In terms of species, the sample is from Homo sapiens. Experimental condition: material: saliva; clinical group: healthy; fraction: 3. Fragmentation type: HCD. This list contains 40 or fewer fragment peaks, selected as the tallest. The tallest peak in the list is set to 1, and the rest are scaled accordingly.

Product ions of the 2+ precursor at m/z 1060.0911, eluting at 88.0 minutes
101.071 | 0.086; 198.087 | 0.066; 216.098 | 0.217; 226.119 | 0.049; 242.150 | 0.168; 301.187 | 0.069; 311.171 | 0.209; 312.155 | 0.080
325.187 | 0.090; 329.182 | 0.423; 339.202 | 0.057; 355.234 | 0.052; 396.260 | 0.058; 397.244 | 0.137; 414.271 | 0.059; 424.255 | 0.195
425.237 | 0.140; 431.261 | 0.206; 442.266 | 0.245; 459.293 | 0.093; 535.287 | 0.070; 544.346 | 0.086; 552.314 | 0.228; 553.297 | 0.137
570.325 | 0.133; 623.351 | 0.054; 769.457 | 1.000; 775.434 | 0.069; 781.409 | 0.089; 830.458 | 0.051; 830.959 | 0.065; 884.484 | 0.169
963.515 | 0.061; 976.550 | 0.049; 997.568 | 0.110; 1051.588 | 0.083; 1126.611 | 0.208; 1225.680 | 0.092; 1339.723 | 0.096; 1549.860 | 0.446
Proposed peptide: QSLLQPLNVEIDPQIGQVK
Confidence: confident
Mods: none
Precursor mass error: -0.4 ppm
Intensity explained: 92%
Observed mass: 2118.168 Da
Peak annotations:
431.261 y4
544.346 y5
769.457 y7
884.484 y8
997.568 y9
1126.611 y10
1225.680 y11
1339.723 y12
1549.860 y14
775.434 y14++
216.098 b2
329.182 b3
442.266 b4
570.325 b5
830.458 y15-H2O++
198.087 b2-H2O
311.171 b3-H2O
312.155 b3-NH3
424.255 b4-H2O
425.237 b4-NH3
552.314 b5-H2O
553.297 b5-NH3
976.550 b9-NH3
101.071 a1
301.187 a3
414.271 a4
1051.588 parent-NH3++
226.119 int(QP)
242.150 int(LQ)
325.187 int(PLN)
339.202 int(LQP)
355.234 int(LLQ)
623.351 int(PQIGQV)
830.959 y15-H2O++ 13C